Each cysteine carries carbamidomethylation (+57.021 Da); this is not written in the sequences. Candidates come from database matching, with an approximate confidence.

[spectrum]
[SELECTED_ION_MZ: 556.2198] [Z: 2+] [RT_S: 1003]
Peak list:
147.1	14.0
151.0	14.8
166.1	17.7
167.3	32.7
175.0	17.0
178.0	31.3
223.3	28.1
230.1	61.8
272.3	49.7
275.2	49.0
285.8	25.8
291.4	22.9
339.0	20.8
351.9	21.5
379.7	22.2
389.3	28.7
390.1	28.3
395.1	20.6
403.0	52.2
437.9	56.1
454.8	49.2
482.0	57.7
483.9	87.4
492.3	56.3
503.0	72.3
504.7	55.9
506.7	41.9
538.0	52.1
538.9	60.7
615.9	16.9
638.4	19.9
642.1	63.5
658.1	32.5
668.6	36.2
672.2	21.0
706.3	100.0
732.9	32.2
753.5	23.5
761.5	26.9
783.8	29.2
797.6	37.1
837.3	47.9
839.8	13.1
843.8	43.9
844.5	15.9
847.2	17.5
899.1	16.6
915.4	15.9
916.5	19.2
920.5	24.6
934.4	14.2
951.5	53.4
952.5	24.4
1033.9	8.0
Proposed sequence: CNMDTAM(+15.99)PR
How sure: 0.95
PTMs: oxidation on M7 | Share of listed intensity explained: 20% | From protein: Golgi apparatus protein 1 (glg1a, A0A8M1PU45) | Location: 355-363 | Taxon: Danio rerio
Ions assigned:
y1 175.0
y2 272.3
b2 275.2
b3-NH3 389.3
y6 706.3
y7 837.3
y8-NH3 934.4
y8 951.5
y8+i 952.5

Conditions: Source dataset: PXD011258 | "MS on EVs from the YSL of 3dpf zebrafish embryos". Origin (species): Danio rerio. Proteolysis: trypsin. The instrument in this experiment was LTQ Orbitrap; ions were fragmented by HCD. Fragment m/z values are accurate only to about 0.5.